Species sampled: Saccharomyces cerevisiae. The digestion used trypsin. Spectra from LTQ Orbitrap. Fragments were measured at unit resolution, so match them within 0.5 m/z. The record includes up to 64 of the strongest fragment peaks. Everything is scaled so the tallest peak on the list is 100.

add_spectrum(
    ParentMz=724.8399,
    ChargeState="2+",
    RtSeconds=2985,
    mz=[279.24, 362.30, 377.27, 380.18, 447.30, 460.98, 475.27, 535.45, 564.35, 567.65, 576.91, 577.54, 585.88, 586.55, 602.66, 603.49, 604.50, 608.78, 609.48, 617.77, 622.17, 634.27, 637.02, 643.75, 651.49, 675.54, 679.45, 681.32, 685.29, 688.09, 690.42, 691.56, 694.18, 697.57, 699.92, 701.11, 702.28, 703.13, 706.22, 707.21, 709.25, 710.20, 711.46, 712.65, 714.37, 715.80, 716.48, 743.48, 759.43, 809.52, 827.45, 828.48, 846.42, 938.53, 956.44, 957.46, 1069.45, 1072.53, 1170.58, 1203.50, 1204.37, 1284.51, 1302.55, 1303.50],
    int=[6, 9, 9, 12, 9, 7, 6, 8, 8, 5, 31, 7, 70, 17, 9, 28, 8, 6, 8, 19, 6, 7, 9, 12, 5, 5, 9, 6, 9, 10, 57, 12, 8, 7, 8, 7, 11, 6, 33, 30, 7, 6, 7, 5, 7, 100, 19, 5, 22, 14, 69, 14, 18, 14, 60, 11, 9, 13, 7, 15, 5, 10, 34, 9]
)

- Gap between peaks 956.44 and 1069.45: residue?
  They sit 113.01 apart, and that matches leucine or isoleucine (L/I) (residue mass 113.08).

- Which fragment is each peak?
  * 377.27 = y3
* 603.49 = y5
* 690.42 = y6
* 827.45 = y7
* 956.44 = y8
* 1069.45 = y9
* 535.45 = y9++
* 1170.58 = y10
* 585.88 = y10++
* 279.24 = b2
* 380.18 = b3
* 622.17 = b5
* 759.43 = b6
* 846.42 = b7
* 1072.53 = b9
* 1203.50 = b10
* 1302.55 = b11
* 809.52 = y7-H2O
* 938.53 = y8-H2O
* 576.91 = y10-H2O++
* 362.30 = b3-H2O
* 475.27 = b4-H2O
* 1284.51 = b11-H2O
* 715.80 = parent-H2O++
* 604.50 = y5 M+1
* 691.56 = y6 M+1
* 828.48 = y7 M+1
* 957.46 = y8 M+1
* 1204.37 = b10 M+1
* 1303.50 = b11 M+1

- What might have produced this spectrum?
  1) YDTIEHSPEMVK (99%)

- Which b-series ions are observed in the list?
  b2, b3, b5, b6, b7, b9, b10 and b11.

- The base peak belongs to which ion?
  The ion observed at m/z 715.80 is parent-H2O++. It represents the whole peptide after loss of water.